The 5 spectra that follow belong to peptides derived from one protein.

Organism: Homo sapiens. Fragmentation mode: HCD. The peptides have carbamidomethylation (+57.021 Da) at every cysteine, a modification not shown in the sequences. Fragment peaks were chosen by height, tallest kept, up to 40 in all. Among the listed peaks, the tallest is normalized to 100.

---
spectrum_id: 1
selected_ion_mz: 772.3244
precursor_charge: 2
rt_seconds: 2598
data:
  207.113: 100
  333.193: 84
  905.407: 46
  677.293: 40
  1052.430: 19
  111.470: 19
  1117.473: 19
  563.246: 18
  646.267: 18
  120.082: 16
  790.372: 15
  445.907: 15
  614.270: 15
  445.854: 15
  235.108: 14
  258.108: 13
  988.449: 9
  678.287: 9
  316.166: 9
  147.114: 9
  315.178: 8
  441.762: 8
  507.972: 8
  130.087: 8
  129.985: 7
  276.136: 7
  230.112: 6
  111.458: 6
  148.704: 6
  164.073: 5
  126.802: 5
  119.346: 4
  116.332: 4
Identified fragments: 120.082 [immonium F], 130.087 [y_1-NH3], 147.114 [y_1], 207.113 [a_2], 230.112 [QE-CO internal], 235.108 [b_2], 258.108 [QE internal], 276.136 [FQ internal], 316.166 [y_2-NH3], 333.193 [y_2], 563.246 [y_4], 646.267 [y_10-H2O++], 677.293 [y_5], 790.372 [y_6], 905.407 [y_7], 1052.430 [y_8]
Hits:
1) SFQEM(+15.99)DLNDDWK (0.99)

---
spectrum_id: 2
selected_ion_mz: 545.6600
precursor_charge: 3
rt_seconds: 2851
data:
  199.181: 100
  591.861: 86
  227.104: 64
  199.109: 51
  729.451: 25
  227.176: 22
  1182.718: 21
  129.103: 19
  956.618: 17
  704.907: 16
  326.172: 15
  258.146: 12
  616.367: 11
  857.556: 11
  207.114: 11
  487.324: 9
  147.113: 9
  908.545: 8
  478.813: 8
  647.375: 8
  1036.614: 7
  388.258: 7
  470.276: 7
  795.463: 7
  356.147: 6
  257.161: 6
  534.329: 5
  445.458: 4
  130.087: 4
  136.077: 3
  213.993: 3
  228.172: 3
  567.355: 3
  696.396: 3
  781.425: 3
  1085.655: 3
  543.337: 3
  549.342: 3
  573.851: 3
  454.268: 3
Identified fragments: 129.103 [y_1-H2O], 130.087 [y_1-NH3], 147.113 [y_1], 199.109 [PE-CO internal], 199.181 [a_2], 227.104 [PE internal], 227.176 [b_2], 228.172 [VK internal], 257.161 [y_2-H2O], 258.146 [y_2-NH3], 326.172 [PEV internal], 356.147 [EPE internal], 388.258 [y_3], 454.268 [PEVK internal], 470.276 [y_12+++], 478.813 [y_8++], 487.324 [y_4], 534.329 [y_9-H2O++], 543.337 [y_9++], 567.355 [PEVKI internal], 591.861 [y_10++], 616.367 [y_5], 647.375 [y_11-H2O++], 696.396 [y_12-NH3++], 704.907 [y_12++], 729.451 [y_6], 857.556 [y_7], 956.618 [y_8], 1085.655 [y_9], 1182.718 [y_10]
Hits:
1) LIPEPEVKIEVLQK (0.90)

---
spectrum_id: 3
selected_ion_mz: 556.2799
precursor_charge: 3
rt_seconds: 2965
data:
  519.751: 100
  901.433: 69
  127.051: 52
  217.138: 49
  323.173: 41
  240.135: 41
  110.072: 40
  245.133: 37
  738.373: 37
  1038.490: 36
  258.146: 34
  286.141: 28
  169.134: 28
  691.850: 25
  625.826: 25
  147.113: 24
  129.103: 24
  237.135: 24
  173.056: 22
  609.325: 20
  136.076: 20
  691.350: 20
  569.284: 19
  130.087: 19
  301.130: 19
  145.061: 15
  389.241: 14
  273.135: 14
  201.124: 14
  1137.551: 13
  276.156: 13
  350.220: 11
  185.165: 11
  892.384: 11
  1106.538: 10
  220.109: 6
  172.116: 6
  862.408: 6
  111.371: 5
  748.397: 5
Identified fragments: 110.072 [immonium H], 129.103 [y_1-H2O], 130.087 [y_1-NH3], 136.076 [immonium Y], 145.061 [a_2], 147.113 [y_1], 173.056 [b_2], 217.138 [LM-CO internal], 237.135 [VH internal], 245.133 [LM internal], 258.146 [a_3], 273.135 [HY-CO internal], 276.156 [y_2], 286.141 [b_3], 301.130 [HY internal], 350.220 [LVH internal], 389.241 [y_3], 519.751 [y_8++], 569.284 [y_9++], 609.325 [y_5], 625.826 [y_10++], 691.350 [y_11++], 691.850 [y_11++ iso1], 738.373 [y_6], 901.433 [y_7], 1038.490 [y_8], 1137.551 [y_9]
Hits:
1) GDLMLVHYEGYLEK (0.99)

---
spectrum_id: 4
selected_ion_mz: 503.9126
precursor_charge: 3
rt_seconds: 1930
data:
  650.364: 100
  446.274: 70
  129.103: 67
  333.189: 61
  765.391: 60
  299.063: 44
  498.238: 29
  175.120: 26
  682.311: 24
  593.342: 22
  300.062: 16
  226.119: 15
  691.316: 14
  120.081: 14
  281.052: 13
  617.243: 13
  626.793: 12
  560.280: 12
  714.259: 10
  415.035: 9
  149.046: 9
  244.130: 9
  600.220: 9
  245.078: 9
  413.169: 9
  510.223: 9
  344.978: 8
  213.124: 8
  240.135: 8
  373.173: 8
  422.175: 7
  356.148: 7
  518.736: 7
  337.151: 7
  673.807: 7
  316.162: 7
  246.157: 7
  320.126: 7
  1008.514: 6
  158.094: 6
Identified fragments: 120.081 [immonium F], 158.094 [y_1-NH3], 175.120 [y_1], 240.135 [b_2-H2O], 244.130 [DK internal], 245.078 [ED internal], 246.157 [y_2], 316.162 [y_3-NH3], 320.126 [DGF internal], 333.189 [y_3], 356.148 [b_3-NH3], 373.173 [b_3], 422.175 [b_7-NH3++], 446.274 [y_4], 498.238 [precursor-NH3+++], 560.280 [y_10-H2O++], 593.342 [y_5], 600.220 [b_5-NH3], 617.243 [b_5], 626.793 [y_11++], 650.364 [y_6], 682.311 [y_12-H2O++], 691.316 [y_12++], 765.391 [y_7], 1008.514 [y_9]
Hits:
1) KEDEDKDGFISAR (0.99)

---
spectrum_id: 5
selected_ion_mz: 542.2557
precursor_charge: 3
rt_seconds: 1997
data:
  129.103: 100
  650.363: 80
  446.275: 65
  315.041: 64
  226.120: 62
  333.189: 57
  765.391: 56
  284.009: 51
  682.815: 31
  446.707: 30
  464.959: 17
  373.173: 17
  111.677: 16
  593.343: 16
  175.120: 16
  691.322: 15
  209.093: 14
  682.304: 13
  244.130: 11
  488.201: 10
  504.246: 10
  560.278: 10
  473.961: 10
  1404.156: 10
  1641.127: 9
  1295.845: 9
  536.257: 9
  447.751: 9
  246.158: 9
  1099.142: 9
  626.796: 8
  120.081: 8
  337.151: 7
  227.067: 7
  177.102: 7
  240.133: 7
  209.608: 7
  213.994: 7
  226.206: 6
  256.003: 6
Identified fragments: 120.081 [immonium F], 175.120 [y_1], 226.120 [b_2-H2O], 244.130 [b_2], 246.158 [y_2], 333.189 [y_3], 373.173 [b_3], 446.275 [y_4], 488.201 [b_4], 536.257 [precursor-H2O+++], 560.278 [y_10-H2O++], 593.343 [y_5], 626.796 [y_11++], 650.363 [y_6], 691.322 [y_12++], 765.391 [y_7]
Hits:
1) DKEDEDKDGFISAR (0.99)

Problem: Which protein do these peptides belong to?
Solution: Peptidyl-prolyl cis-trans isomerase FKBP14 (FKBP14, Q9NWM8).

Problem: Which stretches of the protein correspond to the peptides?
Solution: LIPEPEVKIEVLQK (21-34), GDLMLVHYEGYLEK (45-58), SFQEMDLNDDWK (143-154), DKEDEDKDGFISAR (189-202), KEDEDKDGFISAR (190-202).

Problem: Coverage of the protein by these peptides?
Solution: 54 of 211 amino acid residues (26%).